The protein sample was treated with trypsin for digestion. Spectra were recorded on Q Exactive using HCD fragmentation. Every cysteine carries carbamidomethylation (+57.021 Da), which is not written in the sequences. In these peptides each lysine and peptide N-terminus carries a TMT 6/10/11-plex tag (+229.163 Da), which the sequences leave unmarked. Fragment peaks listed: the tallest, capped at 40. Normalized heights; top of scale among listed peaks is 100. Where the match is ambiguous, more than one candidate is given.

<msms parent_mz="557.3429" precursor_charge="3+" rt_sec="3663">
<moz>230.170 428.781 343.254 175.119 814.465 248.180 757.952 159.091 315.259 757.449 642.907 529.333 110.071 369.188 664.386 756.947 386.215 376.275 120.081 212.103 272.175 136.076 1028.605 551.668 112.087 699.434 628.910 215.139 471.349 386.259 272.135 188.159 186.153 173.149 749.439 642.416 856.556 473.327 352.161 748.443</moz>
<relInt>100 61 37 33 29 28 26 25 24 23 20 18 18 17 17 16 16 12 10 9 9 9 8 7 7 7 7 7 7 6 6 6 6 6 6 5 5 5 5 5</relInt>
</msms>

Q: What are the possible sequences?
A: IWIGDLKPNR [0.99]

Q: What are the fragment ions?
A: tag ion at 230.170, y5++ at 428.781, b1 at 343.254, y1 at 175.119, b5 at 814.465, Imm-W at 159.091, a1 at 315.259, b7++ at 642.907, b2 at 529.333, y3-NH3 at 369.188, y9++ at 664.386, y3 at 386.215, int(PN) at 212.103, y7 at 1028.605, p-NH3+++ at 551.668, Imm-R-NH3 at 112.087, b4 at 699.434, int(LK) at 471.349, y2-NH3 at 272.135, b3 at 642.416, y5 at 856.556

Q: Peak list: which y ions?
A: y1, y3, y5, y7 and y9.